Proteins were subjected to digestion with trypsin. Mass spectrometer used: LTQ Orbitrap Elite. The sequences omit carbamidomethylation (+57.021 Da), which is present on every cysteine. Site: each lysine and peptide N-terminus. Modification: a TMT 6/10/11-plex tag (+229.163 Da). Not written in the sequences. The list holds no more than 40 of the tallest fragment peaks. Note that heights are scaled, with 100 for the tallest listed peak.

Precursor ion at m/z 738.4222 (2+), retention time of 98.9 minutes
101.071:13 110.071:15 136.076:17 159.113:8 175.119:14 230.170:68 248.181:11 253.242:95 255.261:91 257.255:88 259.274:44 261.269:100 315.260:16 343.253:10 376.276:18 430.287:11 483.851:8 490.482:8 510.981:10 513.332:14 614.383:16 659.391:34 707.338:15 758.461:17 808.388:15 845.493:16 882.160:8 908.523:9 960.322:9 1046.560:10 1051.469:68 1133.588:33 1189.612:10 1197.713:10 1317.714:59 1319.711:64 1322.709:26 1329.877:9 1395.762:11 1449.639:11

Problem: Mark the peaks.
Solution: immonium Q 101.07; y1 175.12; intact tag 230.17; a1 315.26; b1 343.25; b2 430.29; b4 659.39; b5 758.46; b6 845.49; y9 1046.56; y10 1133.59

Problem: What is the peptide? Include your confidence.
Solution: LSTQVSQLTNR (99%)

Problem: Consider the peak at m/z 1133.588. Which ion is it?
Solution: That's y10 at m/z 1133.588, in other words the last 10 residues (STQVSQLTNR), charge 1+.